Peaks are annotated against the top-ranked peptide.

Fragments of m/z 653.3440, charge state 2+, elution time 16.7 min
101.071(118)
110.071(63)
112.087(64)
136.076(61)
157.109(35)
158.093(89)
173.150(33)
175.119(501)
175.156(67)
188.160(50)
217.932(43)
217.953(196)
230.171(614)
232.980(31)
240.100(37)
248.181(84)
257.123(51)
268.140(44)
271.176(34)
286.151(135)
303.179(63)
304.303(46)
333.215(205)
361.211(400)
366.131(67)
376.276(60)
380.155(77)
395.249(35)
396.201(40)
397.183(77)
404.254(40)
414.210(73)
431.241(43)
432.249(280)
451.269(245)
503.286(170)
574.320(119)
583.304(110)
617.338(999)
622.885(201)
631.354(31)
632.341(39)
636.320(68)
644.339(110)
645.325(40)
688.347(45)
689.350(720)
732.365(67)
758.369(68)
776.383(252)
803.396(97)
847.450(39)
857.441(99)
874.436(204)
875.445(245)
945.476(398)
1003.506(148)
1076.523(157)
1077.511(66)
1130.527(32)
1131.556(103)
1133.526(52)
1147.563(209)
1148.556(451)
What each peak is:
  175.119 y1 +R
  303.179 y2 +Q
  431.241 y3 +Q
  617.338 y5 +SV
  732.365 y6 +D
  803.396 y7 +A
  874.436 y8 +A
  945.476 y9 +A
  361.211 b1 +(tmt)-M
  432.249 b2 +A
  503.286 b3 +A
  574.320 b4 +A
  689.350 b5 +D
  776.383 b6 +S
  875.445 b7 +V
  1003.506 b8 +Q
  157.109 y1-H2O
  158.093 y1-NH3
  286.151 y2-NH3
  414.210 y3-NH3
  758.369 b6-H2O
  857.441 b7-H2O
  333.215 a1
  404.254 a2
  847.450 a7
  644.339 prec-H2O(2+)
  257.123 QQ internal
  101.071 immonium Q
  112.087 immonium R-NH3
  230.171 cleaved tag
Candidates, best first:
1. (tmt)-MAAADSVQQR (0.99)
PTMs: a TMT 6/10/11-plex tag on the N-terminus | Elemental formula: C50[13C]4H93N16[15N]O18S | Intensity explained: 68% | Order taken from the database: none

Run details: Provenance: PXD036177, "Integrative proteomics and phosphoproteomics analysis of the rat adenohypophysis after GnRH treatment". Source organism: Rattus norvegicus. The sample: material: adenohypophysis; multiplexed conditions: negative control and GnRH (gonadorelin) treated. Digestion protease: trypsin. Note that the data were acquired on Q Exactive HF with HCD fragmentation.